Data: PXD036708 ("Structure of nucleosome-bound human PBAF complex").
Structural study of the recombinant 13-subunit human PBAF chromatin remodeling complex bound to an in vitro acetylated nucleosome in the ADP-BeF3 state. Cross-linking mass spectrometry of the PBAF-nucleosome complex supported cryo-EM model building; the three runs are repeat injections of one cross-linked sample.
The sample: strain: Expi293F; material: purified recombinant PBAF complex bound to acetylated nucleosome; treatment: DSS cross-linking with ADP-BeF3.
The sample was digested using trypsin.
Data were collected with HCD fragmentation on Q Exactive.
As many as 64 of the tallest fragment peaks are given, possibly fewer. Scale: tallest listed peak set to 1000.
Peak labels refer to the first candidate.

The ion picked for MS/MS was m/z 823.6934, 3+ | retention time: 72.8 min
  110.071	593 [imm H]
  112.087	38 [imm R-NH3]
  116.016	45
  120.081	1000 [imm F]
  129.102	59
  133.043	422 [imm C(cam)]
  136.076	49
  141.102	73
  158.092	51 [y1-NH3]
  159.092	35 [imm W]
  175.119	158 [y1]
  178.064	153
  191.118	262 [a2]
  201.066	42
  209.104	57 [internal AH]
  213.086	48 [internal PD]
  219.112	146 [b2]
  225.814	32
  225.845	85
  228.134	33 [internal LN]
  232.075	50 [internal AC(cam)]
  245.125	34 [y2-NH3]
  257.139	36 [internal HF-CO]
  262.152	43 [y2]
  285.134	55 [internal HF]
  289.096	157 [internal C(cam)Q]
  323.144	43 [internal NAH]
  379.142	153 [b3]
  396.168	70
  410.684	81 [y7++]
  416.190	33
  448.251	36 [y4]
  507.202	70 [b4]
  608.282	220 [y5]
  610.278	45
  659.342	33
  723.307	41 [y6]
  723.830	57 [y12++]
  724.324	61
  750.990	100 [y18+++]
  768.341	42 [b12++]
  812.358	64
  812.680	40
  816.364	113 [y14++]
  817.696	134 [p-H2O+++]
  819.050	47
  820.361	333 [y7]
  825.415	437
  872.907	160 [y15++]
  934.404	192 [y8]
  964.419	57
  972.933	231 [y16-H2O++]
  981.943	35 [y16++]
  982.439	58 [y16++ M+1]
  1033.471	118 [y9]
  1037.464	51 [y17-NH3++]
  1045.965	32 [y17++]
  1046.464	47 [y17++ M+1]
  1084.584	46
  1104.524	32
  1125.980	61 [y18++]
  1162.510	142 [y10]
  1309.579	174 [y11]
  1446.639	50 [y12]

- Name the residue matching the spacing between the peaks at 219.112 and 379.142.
  The gap is 160.030, which matches cysteine (C) with carbamidomethylation, residue mass 160.031.

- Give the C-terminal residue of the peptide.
  Arginine (R).

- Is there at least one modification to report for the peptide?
  Yes. On the peptide: carbamidomethylation on C3, dioxidation on W5 and carbamidomethylation on C16.

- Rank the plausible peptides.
  FAC(cam)QW(diox)LNAHFEVNPDC(cam)SVSR [90%]